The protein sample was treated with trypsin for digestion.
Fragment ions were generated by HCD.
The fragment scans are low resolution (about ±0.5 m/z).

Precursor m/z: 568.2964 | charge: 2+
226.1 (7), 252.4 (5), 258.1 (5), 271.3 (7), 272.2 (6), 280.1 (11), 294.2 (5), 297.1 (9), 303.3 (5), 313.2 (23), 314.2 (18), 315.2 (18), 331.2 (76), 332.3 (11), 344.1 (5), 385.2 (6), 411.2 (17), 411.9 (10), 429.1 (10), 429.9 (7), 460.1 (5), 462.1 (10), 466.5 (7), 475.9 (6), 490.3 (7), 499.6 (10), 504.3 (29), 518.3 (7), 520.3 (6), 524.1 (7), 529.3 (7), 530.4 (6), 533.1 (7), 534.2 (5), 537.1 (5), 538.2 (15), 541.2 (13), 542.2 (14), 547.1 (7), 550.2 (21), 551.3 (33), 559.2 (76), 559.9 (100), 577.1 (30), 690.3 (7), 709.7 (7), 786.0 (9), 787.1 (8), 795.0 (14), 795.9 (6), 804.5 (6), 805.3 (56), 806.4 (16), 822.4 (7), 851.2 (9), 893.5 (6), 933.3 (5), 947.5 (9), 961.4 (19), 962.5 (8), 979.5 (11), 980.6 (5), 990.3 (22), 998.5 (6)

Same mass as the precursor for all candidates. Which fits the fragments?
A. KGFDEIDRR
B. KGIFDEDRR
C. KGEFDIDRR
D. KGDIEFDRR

C
In terms of matched b and y ions, the counts are 9 for A, 6 for B, 12 for C and 8 for D.

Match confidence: 99%
What each peak is:
| m/z | ion |
|---|---|
| 331.2 | y2 |
| 805.3 | b7 |
| 577.1 | b5 |
| 504.3 | y8++ |
| 313.2 | y2-H2O |
| 961.4 | b8 |
| 411.2 | y6++ |
| 806.4 | b7 isotope |
| 542.2 | y4-NH3 |
| 541.2 | y4-H2O |
| 280.1 | y4++ or b5-H2O++ |
| 462.1 | b4 |
| 429.1 | y3-NH3 |
| 297.1 | b3-H2O |
| 962.5 | b8 isotope |
| 690.3 | b6 |
| 475.9 | y7++ |